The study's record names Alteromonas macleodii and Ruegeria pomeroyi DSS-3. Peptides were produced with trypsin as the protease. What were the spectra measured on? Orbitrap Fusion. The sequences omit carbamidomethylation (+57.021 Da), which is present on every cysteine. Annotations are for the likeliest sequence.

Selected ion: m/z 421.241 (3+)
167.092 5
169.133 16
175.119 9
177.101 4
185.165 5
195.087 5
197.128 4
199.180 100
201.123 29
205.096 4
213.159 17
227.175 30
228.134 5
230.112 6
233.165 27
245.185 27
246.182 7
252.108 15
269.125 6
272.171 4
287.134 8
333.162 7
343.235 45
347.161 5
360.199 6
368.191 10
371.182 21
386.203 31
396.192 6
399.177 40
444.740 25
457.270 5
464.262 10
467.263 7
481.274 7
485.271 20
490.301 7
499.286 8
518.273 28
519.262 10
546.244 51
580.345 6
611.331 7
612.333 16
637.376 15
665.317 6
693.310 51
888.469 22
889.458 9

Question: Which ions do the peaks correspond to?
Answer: 246.18 = y_2; 343.24 = y_3; 490.30 = y_4; 637.38 = y_5; 888.47 = y_8; 444.74 = y_8^2; 518.27 = y_9^2; 227.18 = b_2; 199.18 = a_2; 252.11 = internal GGH; 399.18 = internal FGGH

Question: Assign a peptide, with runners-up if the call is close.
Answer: {"LLFGGHFFPVK": 0.99}

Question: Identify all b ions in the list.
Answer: b2.

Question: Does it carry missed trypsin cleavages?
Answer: None.